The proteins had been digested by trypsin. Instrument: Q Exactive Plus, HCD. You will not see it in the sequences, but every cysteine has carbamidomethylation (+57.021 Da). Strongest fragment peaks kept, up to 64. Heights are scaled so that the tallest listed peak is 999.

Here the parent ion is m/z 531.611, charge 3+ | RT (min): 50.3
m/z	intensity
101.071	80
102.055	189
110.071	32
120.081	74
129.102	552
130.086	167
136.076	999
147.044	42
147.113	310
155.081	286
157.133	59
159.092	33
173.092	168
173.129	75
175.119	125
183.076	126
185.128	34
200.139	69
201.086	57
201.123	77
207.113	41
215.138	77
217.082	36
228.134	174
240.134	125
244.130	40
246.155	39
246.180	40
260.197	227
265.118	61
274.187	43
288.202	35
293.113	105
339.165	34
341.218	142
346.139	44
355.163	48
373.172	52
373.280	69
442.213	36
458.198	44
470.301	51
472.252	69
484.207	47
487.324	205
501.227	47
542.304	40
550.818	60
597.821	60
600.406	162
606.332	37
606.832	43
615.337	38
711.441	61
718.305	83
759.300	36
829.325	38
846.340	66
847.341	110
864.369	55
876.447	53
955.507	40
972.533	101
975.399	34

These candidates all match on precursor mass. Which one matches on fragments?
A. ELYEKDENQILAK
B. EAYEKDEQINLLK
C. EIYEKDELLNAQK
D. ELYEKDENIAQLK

B, peptide EAYEKDEQINLLK.

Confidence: 99%
Marked peaks:
immonium Q 101.07
a1 102.06
y1-H2O 129.10
y1-NH3 130.09
immonium Y 136.08
y1 147.11
a2 173.09
b2-H2O 183.08
int IN-CO 200.14
b2 201.09
int IN 228.13
int KD 244.13
y2 260.20
int YE-CO 265.12
int YE 293.11
int INL 341.22
b3-H2O 346.14
int EKD-H2O 355.16
int EKD 373.17
y3 373.28
y4-NH3 470.30
y4 487.32
int KDEQ 501.23
y9-NH3++ 542.30
y9++ 550.82
y5 600.41
y10-H2O++ 606.33
y10-H2O++ M+1 606.83
y10++ 615.34
y6-NH3 711.44
b6-H2O 718.31
b7-H2O 847.34
y8-NH3 955.51
y8 972.53
b8-H2O 975.40